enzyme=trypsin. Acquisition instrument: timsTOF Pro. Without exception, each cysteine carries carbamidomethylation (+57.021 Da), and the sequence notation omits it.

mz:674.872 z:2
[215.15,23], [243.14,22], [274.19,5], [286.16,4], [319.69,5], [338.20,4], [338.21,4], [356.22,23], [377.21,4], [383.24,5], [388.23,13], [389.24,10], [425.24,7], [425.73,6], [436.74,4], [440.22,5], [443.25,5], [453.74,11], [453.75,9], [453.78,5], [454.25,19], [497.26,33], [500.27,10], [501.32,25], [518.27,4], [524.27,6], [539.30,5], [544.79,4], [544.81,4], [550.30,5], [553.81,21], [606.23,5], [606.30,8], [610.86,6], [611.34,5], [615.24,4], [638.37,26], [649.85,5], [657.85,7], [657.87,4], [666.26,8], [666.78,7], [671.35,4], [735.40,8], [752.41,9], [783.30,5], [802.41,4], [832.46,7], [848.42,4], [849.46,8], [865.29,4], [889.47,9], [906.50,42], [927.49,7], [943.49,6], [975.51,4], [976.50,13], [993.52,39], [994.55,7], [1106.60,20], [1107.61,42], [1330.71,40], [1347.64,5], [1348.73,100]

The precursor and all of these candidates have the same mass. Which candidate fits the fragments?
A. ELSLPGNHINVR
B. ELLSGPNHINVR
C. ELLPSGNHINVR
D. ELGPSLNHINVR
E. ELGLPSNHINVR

Answer: B

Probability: 99%
What each peak is:
243.14: b2+
274.19: y2+
338.21: b3-H2O+
356.22: b3+
388.23: y3+
425.24: y7++
443.25: b4+
453.75: y8++
497.26: y9++
500.27: b5+
501.32: y4+
544.79: y10-H2O++
553.81: y10++
638.37: y5+
735.40: y6-NH3+
752.41: y6+
832.46: y7-NH3+
848.42: b8+
849.46: y7+
889.47: y8-NH3+
906.50: y8+
943.49: b9-H2O+
975.51: y9-H2O+
976.50: y9-NH3+
993.52: y9+
1106.60: y10+
1348.73: p+